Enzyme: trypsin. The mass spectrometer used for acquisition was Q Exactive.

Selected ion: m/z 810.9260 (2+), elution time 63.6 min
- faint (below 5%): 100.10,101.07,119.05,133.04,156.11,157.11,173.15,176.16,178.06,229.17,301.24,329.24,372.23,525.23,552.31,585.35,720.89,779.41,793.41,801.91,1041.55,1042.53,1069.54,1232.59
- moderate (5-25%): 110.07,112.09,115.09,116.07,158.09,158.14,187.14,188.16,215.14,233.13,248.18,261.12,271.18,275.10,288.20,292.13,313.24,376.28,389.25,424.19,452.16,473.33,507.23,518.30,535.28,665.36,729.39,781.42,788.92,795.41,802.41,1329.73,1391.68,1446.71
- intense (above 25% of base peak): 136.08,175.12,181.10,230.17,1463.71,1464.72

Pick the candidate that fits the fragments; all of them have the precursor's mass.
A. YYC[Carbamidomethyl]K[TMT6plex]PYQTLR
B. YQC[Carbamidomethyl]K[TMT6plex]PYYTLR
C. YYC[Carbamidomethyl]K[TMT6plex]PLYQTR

B
In terms of matched b and y ions, the counts are 6 for A, 12 for B and 3 for C.

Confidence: 99%
Matched peaks:
175.12	y1
288.20	y2
389.25	y3
552.31	y4
585.35	y7++
1329.73	y8
665.36	y8++
729.39	y9++
292.13	b2
452.16	b3
1069.54	b6
1232.59	b7
157.11	y1-H2O
158.09	y1-NH3
271.18	y2-NH3
372.23	y3-NH3
535.28	y4-NH3
795.41	y6-NH3
720.89	y9-NH3++
275.10	b2-NH3
801.91	prec-H2O++
802.41	prec-NH3++
424.19	internal PYY
525.23	internal PYYT
101.07	imm Q
112.09	imm R-NH3
133.04	imm C(cam)
136.08	imm Y
230.17	whole tag